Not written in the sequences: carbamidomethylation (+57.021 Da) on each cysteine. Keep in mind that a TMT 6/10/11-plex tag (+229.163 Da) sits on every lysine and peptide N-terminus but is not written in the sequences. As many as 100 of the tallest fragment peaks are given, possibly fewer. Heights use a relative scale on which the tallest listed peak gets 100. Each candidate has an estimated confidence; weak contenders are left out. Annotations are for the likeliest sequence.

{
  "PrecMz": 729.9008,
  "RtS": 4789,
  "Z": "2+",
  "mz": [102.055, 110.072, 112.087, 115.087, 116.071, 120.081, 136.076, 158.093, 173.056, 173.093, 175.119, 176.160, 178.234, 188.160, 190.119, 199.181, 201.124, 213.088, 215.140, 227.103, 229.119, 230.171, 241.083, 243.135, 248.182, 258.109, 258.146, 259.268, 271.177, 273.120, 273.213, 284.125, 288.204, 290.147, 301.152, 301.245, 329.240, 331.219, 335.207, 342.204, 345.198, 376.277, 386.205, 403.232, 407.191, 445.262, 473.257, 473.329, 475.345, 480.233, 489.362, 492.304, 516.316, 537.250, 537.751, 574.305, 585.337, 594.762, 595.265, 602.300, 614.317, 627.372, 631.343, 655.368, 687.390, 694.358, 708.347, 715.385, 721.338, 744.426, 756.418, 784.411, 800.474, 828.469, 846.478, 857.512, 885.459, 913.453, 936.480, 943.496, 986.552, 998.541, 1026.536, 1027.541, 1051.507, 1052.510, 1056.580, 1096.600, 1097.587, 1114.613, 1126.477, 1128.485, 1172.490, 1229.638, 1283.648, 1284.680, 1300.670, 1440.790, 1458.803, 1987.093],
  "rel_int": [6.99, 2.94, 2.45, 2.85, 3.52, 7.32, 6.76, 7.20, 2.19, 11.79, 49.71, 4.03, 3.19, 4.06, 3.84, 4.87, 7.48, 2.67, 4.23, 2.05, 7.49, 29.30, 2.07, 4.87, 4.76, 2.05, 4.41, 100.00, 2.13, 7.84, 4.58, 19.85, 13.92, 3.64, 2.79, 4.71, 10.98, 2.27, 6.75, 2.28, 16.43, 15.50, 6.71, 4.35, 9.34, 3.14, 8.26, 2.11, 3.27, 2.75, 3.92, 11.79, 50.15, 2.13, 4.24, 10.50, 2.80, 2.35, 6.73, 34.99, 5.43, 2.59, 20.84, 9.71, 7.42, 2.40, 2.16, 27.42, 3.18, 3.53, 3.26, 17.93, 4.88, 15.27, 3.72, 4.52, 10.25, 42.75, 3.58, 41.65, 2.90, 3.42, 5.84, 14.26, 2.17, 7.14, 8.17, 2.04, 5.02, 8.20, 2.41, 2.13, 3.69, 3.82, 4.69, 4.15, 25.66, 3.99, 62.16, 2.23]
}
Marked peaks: p 1458.803, y4 516.316, y1 175.119, b6 943.496, b3 602.300, tag ion 230.171, b4 715.385, y5 631.343, b1 345.198, b5 828.469, a3 574.305, b2 473.257, y9 1114.613, b7 1056.580, y2-NH3 273.120, a4 687.390, y1-NH3 158.093, imm(E) 102.055, y3-NH3 386.205, y5-NH3 614.317, y9-NH3 1097.587, a5 800.474, y7 857.512, y3 403.232, y2 290.147, y6 744.426, a2 445.262, y8 986.552, imm(R-NH3) 112.087, internal LLN[Deamidated] 342.204, y9-H2O 1096.600
Proposed peptide: DQELLN[Deamidated]ILDR (confident, 99%)
Mods: deamidation on N6
Monoisotopic mass: 1457.7929 Da
Precursor mass error: -4.0 ppm
Intensity explained: 47%
Bond coverage: 9 of 9
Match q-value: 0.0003
Taxon: Bacillus subtilis
Order taken from the database: none

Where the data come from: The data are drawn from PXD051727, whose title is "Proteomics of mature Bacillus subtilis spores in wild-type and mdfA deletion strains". The sample comes from Bacillus subtilis PY79. Recorded for this sample: strain: PY79; material: mature spores; extract: high pH reversed-phase peptide fraction; fraction: 1. Protein digestion was performed with trypsin. The peptides were measured on Orbitrap Fusion.